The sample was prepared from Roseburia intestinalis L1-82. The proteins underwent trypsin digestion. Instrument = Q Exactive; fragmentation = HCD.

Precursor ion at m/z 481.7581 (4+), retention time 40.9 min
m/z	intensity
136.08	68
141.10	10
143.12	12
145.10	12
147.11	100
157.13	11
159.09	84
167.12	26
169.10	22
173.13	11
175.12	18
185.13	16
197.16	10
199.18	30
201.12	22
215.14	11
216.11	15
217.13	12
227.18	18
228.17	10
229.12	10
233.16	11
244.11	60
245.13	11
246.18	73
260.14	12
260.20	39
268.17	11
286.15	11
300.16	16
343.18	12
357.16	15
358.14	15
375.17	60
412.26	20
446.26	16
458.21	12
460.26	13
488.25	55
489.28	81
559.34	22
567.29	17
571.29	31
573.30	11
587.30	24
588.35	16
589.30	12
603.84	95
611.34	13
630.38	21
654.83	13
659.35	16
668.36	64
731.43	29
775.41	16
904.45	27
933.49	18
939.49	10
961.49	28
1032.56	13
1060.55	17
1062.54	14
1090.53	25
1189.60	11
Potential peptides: {"KMDLTEGIREYVGWVK": "99%"}
PTMs: none | Intensity explained: 61% | Bond coverage: 10 of 15
Interpreted peaks: 147.11 -> y1; 246.18 -> y2; 489.28 -> y4; 588.35 -> y5; 603.84 -> y10^2; 668.36 -> y11^2; 260.14 -> b2; 375.17 -> b3; 488.25 -> b4; 589.30 -> b5; 587.30 -> b10^2; 228.17 -> y2-18; 659.35 -> y11-18^2; 357.16 -> b3-18; 358.14 -> b3-17; 571.29 -> b5-18; 286.15 -> b5-18^2; 460.26 -> a4; 201.12 -> internal DL-28; 215.14 -> internal LT; 216.11 -> internal GW-28; 229.12 -> internal DL; 244.11 -> internal GW; 300.16 -> internal EGI; 343.18 -> internal VGW; 136.08 -> imm(Y); 159.09 -> imm(W)
Apparently also in the isolation window: ILSEPAVTAIADIK/3 at m/z 480.95, with 227.18 -> b2; 260.20 -> y2; 446.26 -> y4; 559.34 -> y5; 611.34 -> b6; 630.38 -> y6; 731.43 -> y7